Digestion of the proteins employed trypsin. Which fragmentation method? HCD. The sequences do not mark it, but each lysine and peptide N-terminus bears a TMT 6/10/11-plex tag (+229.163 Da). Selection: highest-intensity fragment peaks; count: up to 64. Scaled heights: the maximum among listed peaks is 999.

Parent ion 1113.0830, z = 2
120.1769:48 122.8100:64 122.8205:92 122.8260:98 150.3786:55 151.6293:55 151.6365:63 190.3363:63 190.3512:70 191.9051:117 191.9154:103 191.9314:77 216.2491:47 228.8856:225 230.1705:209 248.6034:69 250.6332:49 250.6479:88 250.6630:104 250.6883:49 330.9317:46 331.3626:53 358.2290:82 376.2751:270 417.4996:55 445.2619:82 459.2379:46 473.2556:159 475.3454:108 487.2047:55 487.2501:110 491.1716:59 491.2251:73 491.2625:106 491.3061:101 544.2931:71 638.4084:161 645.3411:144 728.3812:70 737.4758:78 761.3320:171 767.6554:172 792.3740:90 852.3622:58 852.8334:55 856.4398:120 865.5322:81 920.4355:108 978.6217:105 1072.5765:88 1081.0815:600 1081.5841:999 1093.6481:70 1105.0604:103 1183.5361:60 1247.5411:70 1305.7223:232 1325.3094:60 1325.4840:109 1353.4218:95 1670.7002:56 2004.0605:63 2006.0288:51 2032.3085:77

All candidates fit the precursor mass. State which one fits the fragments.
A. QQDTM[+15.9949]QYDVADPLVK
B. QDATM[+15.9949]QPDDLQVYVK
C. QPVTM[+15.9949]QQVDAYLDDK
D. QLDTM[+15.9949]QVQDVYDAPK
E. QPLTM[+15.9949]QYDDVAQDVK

B fits best.

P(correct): 99%
Annotated peaks:
tag ion 230.1705
b1+ 358.2290
y1+ 376.2751
a2+ 445.2619
b2+ 473.2556
y2+ 475.3454
b3+ 544.2931
y3+ 638.4084
b4+ 645.3411
b5-CH4SO+ 728.3812
y4+ 737.4758
b5+ 792.3740
b6-CH4SO+ 856.4398
y5+ 865.5322
b6+ 920.4355
y6+ 978.6217
p-CH4SO++ 1081.0815
p-CH4SO++ M+1 1081.5841
y7+ 1093.6481
b9-CH4SO+ 1183.5361
b9+ 1247.5411
y9+ 1305.7223